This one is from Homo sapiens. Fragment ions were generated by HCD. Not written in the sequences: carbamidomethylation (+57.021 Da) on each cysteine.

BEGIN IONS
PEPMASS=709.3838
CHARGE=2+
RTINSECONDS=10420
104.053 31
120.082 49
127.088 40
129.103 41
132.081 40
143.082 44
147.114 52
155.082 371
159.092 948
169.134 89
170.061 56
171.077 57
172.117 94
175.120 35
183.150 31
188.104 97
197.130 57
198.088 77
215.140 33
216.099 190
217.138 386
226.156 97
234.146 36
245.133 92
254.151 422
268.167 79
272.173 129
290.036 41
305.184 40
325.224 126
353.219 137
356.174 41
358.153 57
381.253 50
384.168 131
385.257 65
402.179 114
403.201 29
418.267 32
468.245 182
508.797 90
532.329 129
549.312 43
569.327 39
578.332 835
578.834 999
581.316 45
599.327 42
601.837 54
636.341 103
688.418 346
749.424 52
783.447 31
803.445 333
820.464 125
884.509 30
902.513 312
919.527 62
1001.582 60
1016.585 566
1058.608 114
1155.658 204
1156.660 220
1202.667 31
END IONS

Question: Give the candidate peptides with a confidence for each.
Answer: NTWPVAISMLASK
Chance of being right: 99%
Alternative assignments: n/a

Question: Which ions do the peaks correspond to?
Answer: y1 at 147.114, y2 at 234.146, y3 at 305.184, y4 at 418.267, y5 at 549.312, y6 at 636.341, y7 at 749.424, y8 at 820.464, y9 at 919.527, y10 at 1016.585, y10²⁺ at 508.797, y11 at 1202.667, y11²⁺ at 601.837, b2 at 216.099, b3 at 402.179, y1-H2O at 129.103, y8-NH3 at 803.445, y9-NH3 at 902.513, b2-H2O at 198.088, b3-H2O at 384.168, a2 at 188.104, internal PVA at 268.167, internal PVAI at 381.253, internal AISM at 403.201, internal PVAISM at 599.327, imm(M) at 104.053, imm(W) at 159.092

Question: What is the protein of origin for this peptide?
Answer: Sorbitol dehydrogenase (SORD, Q00796), residues 302 to 314.

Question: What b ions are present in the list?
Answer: b2 and b3.

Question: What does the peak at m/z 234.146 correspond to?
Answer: The ion y2 accounts for m/z 234.146: the last 2 residues (SK), charge 1+.

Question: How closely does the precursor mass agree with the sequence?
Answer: Error in ppm: +6.7 (calculated m/z 709.3790).